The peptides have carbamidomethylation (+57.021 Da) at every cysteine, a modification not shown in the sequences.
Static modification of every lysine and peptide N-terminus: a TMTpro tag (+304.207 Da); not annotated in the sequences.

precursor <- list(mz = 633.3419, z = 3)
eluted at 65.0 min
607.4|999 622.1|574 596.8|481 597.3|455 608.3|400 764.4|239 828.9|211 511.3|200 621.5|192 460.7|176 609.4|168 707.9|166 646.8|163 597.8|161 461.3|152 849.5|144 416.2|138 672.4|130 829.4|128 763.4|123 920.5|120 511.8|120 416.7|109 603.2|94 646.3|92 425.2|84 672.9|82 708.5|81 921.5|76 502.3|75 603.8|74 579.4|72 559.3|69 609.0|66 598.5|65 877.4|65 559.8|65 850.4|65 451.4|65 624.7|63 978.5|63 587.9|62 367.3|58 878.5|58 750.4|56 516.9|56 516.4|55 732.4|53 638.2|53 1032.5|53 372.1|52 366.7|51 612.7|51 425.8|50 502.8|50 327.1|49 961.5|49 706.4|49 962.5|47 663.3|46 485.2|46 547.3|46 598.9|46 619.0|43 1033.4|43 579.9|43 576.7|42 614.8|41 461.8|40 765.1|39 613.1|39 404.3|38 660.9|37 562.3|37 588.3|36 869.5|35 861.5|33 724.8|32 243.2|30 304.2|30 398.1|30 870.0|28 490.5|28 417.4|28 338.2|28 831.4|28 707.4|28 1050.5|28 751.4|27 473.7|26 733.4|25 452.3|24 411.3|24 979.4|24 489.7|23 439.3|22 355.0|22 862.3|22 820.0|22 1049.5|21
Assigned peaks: y5 at 607.4, b9++ at 596.8, y5 M+1 at 608.3, b7++ at 511.3, b10++ at 646.8, b5 at 849.5, y7 at 763.4, b6 at 920.5, b6 M+1 at 921.5, y8 at 877.4, b5 M+1 at 850.4, y9 at 978.5, b4 at 750.4, y6 at 706.4, b1 at 404.3, y2 at 338.2, y6 M+1 at 707.4, b4 M+1 at 751.4, y9 M+1 at 979.4
Best hit: VMQSVATNGVPATYR - confident, 99%
Molecular formula: C76[13C]7H137N21[15N]2O25S | Monoisotopic mass: 1897.0052 Da | Precursor error: -0.7 ppm | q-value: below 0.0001 | Organism: Streptomyces formicae | Observed mass: 1897.004 Da | Residues whose order the peaks leave open: M2-S4, P11-T13, Y14-R15

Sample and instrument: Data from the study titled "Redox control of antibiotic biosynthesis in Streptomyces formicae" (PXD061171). The material is from Streptomyces formicae. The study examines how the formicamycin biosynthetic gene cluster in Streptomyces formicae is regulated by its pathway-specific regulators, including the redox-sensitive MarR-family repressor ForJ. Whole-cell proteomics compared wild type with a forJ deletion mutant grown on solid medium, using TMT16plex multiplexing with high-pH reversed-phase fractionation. Sample conditions: material: whole-cell biomass; medium: SFM agar; time: 5 days growth. Proteolysis was carried out with trypsin. Spectra were acquired by CID fragmentation; the instrument was Orbitrap Eclipse. Fragment m/z values are accurate only to about 0.5.